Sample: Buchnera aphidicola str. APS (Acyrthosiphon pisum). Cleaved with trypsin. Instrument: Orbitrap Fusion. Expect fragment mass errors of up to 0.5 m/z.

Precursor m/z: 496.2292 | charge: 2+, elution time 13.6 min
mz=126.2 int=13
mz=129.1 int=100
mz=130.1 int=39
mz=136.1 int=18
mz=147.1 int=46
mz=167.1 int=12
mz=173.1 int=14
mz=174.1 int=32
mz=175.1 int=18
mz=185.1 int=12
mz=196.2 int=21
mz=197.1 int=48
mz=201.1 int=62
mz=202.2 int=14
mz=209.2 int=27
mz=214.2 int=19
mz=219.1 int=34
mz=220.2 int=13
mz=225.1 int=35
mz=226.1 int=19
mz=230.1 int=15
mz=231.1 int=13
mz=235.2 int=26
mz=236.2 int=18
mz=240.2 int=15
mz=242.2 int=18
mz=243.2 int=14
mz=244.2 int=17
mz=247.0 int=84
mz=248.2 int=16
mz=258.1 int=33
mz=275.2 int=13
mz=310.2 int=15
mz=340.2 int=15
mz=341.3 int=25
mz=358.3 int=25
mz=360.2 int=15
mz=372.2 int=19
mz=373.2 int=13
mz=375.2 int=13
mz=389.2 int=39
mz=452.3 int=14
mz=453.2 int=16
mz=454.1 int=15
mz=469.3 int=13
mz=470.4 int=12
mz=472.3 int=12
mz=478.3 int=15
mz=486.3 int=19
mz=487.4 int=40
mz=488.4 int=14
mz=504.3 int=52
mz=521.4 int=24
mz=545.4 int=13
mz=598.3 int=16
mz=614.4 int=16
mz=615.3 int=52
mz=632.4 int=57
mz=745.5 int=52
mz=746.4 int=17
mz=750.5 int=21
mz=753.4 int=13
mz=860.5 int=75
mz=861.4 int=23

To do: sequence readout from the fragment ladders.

With a charge of 2+, the precursor at m/z 496.2292 amounts to 990.444 Da as a neutral molecule.

y ladder from the C-terminus, baseline water + proton = 19.018:
y1 147.1: +128.1 = K/Q
y2 275.2: +128.1 = K/Q
y3 389.2: +114.0 = N
y4 504.3: +115.1 = D
y5 632.4: +128.1 = K/Q
y6 745.5: +113.1 = L/I
y7 860.5: +115.0 = D
End of the y ladder to MH+: 131.0 = M

b-ion ladder, read starting at the N-terminus, from a single proton (1.007):
b2 247.0: +246.0 = possibly D + M, or F + V, or M(+15.99) + V (order not shown)
b3 360.2: +113.2 = L/I

The peptide that matches is MDIQDNQK, with a calculated mass of 990.444 Da. These steps cannot tell L from I or K from Q.

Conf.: 99%
Assignments:
129.1 → y1-H2O
147.1 → y1
219.1 → a2
247.0 → b2
275.2 → y2
360.2 → b3
372.2 → y3-NH3
389.2 → y3
487.4 → p-H2O++
504.3 → y4
632.4 → y5
745.5 → y6
746.4 → y6 iso1
860.5 → y7
861.4 → y7 iso1